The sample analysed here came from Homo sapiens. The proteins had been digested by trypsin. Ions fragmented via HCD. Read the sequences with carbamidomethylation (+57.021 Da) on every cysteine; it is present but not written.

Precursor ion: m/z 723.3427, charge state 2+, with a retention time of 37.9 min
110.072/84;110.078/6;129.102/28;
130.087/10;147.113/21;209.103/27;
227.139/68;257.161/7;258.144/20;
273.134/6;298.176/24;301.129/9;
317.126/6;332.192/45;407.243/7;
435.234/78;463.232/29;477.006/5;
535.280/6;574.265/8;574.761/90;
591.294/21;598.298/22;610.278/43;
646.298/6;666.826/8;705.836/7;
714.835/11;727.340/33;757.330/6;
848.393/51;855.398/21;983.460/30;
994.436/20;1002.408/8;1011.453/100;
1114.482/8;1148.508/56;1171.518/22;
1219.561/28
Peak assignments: 110.072 -> imm. H | 129.102 -> y1-H2O | 130.087 -> y1-NH3 | 147.113 -> y1 | 209.103 -> internal AH | 227.139 -> b2 | 257.161 -> y2-H2O | 258.144 -> y2-NH3 | 273.134 -> internal HY-CO | 298.176 -> b3 | 301.129 -> internal HY | 317.126 -> internal QMG | 332.192 -> y3 | 407.243 -> a4 | 435.234 -> b4 | 463.232 -> y4 | 574.265 -> y5-NH3 | 574.761 -> y9 2+ | 591.294 -> y5 | 598.298 -> b5 | 610.278 -> y10 2+ | 666.826 -> y11 2+ | 714.835 -> parent-NH3 2+ | 727.340 -> b6 | 848.393 -> y7 | 855.398 -> b7 | 983.460 -> b8 | 994.436 -> y8-NH3 | 1011.453 -> y8 | 1148.508 -> y9 | 1171.518 -> b10 | 1219.561 -> y10
Assignment: [Acetyl]-AIAHYEQQMGQK [firm, 99%]
Matched intensity: 95%; Neutral mass: 1444.671 Da; Residues the ladder does not order: none